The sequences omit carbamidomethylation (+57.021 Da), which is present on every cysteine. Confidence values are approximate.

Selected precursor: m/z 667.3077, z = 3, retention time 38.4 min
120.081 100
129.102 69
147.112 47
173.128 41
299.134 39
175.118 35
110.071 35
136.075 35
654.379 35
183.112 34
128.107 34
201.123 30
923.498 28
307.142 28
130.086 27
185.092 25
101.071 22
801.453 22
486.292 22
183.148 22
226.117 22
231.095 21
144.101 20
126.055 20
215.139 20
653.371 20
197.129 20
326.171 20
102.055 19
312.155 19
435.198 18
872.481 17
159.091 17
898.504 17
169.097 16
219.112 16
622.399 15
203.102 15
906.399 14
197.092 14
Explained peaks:
101.071	Q immonium
102.055	E immonium
120.081	F immonium
129.102	y1-18
130.086	y1-17
147.112	y1
173.128	a2
183.112	b2-18
201.123	b2
307.142	y2
312.155	b3-18
435.198	y3
906.399	y7
Proposed peptide: VTELFM(+15.99)DNKNELDQCK
Match confidence: fairly confident, 90%
Mods: oxidation on M6 | Elemental formula: C83H134N22O31S2 | Error: -0.7 ppm | Intensity explained: 43% | Bond coverage: 5 of 15 | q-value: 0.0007 | Taxon: Homo sapiens | Residues whose order the peaks leave open: V1-T2, E3-K9, N10-D13

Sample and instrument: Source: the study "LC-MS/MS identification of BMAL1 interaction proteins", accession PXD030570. Organism(s): Homo sapiens. The study examines how the circadian clock protein BMAL1 protects primate mesenchymal progenitor cells from aging by stabilizing heterochromatin and silencing LINE1. This dataset identifies BMAL1-interacting proteins by pull-down with BMAL1 as bait compared with a luciferase (Luc) control, followed by LC-MS/MS. Pull-down proteins separated by gel; bands excised and in-gel digested; nanoLC (Easy nLC 1000) coupled to Q Exactive, data-dependent acquisition, MS1 resolution 70,000, m/z 300–1600. Proteins were cut into peptides with trypsin. Data were collected with HCD fragmentation on Q Exactive.